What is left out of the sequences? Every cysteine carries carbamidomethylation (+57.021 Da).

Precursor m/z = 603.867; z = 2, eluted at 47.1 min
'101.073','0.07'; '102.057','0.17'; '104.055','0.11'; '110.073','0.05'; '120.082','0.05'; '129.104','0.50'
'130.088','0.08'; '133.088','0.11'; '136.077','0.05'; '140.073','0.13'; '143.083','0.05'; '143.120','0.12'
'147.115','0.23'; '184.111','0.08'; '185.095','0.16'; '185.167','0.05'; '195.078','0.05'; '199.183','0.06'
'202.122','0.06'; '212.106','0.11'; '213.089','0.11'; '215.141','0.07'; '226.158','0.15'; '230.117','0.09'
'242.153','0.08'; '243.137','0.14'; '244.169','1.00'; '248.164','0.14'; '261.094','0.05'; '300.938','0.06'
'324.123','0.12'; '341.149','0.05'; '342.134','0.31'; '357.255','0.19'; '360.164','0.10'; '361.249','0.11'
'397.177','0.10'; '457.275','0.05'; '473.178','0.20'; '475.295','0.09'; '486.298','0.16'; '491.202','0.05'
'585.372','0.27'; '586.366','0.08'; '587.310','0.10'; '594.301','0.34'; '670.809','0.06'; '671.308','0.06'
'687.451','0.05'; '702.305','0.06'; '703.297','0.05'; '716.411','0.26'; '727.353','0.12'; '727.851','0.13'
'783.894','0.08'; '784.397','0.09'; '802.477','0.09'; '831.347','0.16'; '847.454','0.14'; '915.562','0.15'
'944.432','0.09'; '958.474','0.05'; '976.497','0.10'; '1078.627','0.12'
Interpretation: KYLDLVGLGTK, 0.90
Formula: C56H95N13O16
Calculated mass: 1205.7020 Da
Intensity explained: 18%
Measured neutral mass: 1205.719 Da
Marked peaks: 129.104 y1-H2O; 130.088 y1-NH3; 136.077 imm(Y); 147.115 y1; 248.164 y2; 475.295 y5; 687.451 y7; 802.477 y8; 915.562 y9; 1078.627 y10

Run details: Experimental condition: material: bacterial cells; medium: meat simulation medium; time: exponential growth phase. Protein cleavage by trypsin. Setup: Q Exactive HF-X, HCD.